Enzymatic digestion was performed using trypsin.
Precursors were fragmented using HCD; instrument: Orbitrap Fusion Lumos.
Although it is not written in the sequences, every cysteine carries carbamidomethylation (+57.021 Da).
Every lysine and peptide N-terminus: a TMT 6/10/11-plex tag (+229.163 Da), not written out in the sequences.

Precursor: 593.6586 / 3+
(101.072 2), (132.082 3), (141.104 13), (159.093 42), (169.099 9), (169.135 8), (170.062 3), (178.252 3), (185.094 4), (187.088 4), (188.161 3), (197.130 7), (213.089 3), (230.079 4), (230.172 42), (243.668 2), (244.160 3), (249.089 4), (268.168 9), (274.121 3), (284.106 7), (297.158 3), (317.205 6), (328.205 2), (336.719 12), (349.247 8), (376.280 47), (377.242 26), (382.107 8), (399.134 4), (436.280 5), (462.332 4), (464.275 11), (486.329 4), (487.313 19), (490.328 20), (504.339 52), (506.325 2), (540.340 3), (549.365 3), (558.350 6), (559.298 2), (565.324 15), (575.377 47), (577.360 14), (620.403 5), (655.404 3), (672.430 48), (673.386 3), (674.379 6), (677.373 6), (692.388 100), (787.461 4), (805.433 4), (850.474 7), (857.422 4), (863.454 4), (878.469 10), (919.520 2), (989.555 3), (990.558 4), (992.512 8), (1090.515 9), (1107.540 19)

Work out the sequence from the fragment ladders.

At charge 3+, a precursor m/z of 593.6586 gives a neutral mass of 1777.954 Da.

Here is the y series, read from the C-terminus and starting from water plus a proton (19.018):
y1 376.280: +357.262 = K(+229.16)
y2 504.339: +128.059 = Q
y3 575.377: +71.038 = A
y4 672.430: +97.053 = P
y5 787.461: +115.031 = D
Subtract the last y ion from the whole peptide (MH+): 991.50 = an unassigned stretch

b ladder, read from the N-terminal end, beginning with a proton (1.007):
b1 377.242: +376.235 = F with the terminal +229.16
b2 490.328: +113.086 = L/I
b3 577.360: +87.032 = S
b4 692.388: +115.028 = D
b5 878.469: +186.081 = W
b6 992.512: +114.043 = N
b7 1107.540: +115.028 = D

The matched sequence, FLSDWNDPAQK, has a theoretical mass of 1777.940 Da. The mass differences alone cannot distinguish L from I.

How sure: confident
Peaks accounted for: y1 376.280, y2 504.339, y3 575.377, y4 672.430, y4^2 336.719, y5 787.461, b1 377.242, b2 490.328, b3 577.360, b4 692.388, b5 878.469, b6 992.512, b7 1107.540, y2-H2O 486.329, y2-NH3 487.313, y2-NH3^2 244.160, y3-NH3 558.350, y4-NH3 655.404, y4-NH3^2 328.205, b4-H2O 674.379, b7-NH3 1090.515, a1 349.247, a2 462.332, a3 549.365, a5 850.474, internal PA-CO 141.104, internal PA 169.099, internal DP-CO 185.094, internal DP 213.089, internal ND 230.079, internal PAQ 297.158, Q immonium 101.072, W immonium 159.093, cleaved tag 230.172